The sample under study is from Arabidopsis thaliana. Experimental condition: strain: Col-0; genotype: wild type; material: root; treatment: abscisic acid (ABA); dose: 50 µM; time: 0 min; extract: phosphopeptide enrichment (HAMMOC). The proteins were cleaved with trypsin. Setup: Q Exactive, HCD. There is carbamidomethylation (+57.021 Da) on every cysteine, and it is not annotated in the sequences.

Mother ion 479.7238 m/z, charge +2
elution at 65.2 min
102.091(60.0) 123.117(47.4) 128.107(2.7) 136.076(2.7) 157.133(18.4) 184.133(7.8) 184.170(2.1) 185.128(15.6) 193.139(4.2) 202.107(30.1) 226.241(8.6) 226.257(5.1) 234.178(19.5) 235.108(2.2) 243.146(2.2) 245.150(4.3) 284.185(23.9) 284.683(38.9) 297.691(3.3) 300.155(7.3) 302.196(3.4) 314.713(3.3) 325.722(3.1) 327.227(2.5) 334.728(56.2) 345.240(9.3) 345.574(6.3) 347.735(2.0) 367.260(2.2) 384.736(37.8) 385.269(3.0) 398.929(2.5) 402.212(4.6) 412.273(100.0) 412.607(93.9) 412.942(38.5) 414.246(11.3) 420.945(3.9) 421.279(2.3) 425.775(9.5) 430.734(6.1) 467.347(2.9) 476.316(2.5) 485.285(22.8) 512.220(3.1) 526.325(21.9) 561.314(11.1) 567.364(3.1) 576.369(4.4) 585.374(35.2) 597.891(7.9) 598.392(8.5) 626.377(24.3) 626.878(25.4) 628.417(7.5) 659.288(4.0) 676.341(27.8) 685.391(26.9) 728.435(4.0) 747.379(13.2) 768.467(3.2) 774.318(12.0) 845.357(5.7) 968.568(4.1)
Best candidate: LADFGLS(ph)R (confidence 80%) / IADFGLS(ph)R (confidence 5%)
The sequence fits with Ile and with Leu.
Precursor neutral mass: 957.433 Da
Matched peaks (best match): 157.13 a2; 185.13 b2; 300.16 b3; 414.25 y4-H3PO4; 430.73 precursor-H3PO4^2; 512.22 y4; 561.31 y5-H3PO4; 659.29 y5; 676.34 y6-H3PO4; 747.38 y7-H3PO4; 774.32 y6; 845.36 y7